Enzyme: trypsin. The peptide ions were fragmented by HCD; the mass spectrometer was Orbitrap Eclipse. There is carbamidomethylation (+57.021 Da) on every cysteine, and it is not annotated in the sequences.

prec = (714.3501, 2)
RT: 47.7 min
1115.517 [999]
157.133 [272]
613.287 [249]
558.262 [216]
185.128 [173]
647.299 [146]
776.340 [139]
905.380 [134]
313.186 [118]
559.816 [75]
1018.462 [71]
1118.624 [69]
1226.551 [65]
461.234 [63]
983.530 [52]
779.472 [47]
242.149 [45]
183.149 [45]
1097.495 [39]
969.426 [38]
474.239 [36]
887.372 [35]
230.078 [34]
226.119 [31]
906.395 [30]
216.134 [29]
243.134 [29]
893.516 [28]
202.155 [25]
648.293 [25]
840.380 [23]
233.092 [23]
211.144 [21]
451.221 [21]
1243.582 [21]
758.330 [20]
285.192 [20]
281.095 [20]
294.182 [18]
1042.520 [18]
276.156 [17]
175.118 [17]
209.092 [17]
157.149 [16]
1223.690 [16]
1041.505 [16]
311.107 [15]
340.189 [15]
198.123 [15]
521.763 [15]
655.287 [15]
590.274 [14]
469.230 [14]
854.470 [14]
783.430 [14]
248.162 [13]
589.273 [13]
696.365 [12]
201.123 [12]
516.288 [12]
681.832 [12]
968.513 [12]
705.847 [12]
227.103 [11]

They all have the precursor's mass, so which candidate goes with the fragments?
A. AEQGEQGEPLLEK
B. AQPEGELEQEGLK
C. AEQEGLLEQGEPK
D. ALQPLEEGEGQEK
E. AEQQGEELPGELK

Option D. The b and y ions that match come to 1 for A, 0 for B, 0 for C, 12 for D and 0 for E.

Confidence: very strong, 99%
Marked peaks: 157.133: a2, 183.149: int PL-CO, 185.128: b2, 198.123: int QP-CO, 211.144: int PL, 226.119: int QP, 242.149: int LQ, 243.134: int LE, 276.156: y2, 285.192: a3, 313.186: b3, 461.234: y4, 469.230: int PLEE, 558.262: y10++, 590.274: y5, 613.287: y11-H2O++, 647.299: y6, 705.847: precursor-NH3++, 758.330: y7-H2O, 776.340: y7, 887.372: y8-H2O, 905.380: y8, 1018.462: y9, 1115.517: y10, 1226.551: y11-NH3, 1243.582: y11